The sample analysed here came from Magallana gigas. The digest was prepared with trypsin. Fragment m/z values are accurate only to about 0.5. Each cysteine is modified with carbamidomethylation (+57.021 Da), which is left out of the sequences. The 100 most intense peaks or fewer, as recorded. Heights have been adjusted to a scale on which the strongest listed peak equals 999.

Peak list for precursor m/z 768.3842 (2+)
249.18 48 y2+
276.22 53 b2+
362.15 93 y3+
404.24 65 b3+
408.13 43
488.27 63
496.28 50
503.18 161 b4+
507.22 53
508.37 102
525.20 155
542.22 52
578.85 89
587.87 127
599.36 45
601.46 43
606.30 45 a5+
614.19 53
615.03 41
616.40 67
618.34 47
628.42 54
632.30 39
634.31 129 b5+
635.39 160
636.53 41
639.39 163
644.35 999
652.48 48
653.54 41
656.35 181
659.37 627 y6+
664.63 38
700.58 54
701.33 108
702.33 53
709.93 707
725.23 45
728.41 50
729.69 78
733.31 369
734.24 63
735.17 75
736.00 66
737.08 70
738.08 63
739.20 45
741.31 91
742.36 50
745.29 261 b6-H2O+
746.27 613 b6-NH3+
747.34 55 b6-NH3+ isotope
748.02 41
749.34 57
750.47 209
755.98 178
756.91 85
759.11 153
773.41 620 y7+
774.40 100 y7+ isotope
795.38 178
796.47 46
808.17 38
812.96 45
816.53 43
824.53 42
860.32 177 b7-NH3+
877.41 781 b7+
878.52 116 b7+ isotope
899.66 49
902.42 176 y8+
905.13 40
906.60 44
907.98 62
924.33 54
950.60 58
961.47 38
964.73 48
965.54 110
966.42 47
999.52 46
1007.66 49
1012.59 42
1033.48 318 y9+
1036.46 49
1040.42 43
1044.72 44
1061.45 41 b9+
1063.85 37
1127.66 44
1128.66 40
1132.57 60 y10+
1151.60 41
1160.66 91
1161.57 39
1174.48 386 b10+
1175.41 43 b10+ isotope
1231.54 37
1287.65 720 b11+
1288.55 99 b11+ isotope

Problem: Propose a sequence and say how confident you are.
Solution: FQQVMENPSLLMV
Est. probability: 99%

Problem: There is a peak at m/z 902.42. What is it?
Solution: The peak at m/z 902.42 belongs to y8+, i.e. the last 8 residues (ENPSLLMV), charge 1+.

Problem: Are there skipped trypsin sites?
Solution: None present.